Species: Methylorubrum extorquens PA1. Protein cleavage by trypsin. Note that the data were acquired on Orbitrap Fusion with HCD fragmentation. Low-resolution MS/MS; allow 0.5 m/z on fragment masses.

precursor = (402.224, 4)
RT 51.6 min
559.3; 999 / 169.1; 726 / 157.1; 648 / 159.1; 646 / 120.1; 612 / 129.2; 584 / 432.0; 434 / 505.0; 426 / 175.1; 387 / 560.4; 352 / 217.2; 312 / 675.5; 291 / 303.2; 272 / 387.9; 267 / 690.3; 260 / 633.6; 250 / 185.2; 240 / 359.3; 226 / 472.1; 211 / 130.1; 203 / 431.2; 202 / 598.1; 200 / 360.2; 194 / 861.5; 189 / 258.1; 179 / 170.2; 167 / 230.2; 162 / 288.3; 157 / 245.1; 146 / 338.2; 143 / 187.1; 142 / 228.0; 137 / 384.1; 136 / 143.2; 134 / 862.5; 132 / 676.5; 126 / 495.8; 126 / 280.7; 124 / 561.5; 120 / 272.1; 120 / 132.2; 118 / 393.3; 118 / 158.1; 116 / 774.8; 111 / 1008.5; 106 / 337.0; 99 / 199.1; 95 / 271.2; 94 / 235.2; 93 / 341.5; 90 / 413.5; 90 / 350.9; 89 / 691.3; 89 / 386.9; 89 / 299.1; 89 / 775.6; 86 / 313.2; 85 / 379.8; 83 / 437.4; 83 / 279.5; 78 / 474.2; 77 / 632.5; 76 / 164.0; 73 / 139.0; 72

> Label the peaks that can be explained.
120.1 F immonium; 157.1 y1-H2O or a2; 159.1 W immonium; 175.1 y1; 185.2 b2; 280.7 y4²⁺; 303.2 y2; 313.2 a4; 338.2 y5²⁺; 387.9 y6²⁺; 431.2 y7²⁺; 505.0 y8²⁺; 560.4 y4; 561.5 y4 isotope; 598.1 y9²⁺; 633.6 y10²⁺; 675.5 y5; 676.5 y5 isotope; 861.5 y7; 862.5 y7 isotope; 1008.5 y8

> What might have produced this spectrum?
ALGVAWFSVDKEKR
Estimated probability: 99%
Could also be: n/a

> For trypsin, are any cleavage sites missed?
2, namely after K11 and K13.

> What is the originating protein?
Alpha-2-macroglobulin family protein (KEC54_08140, A0AAX3WL24), residues 981 to 994.

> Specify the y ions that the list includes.
y1, y2, y4, y5, y6, y7, y8, y9 and y10.

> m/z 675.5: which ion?
The identity of the m/z 675.5 peak is y5: the last 5 residues (DKEKR), charge 1+.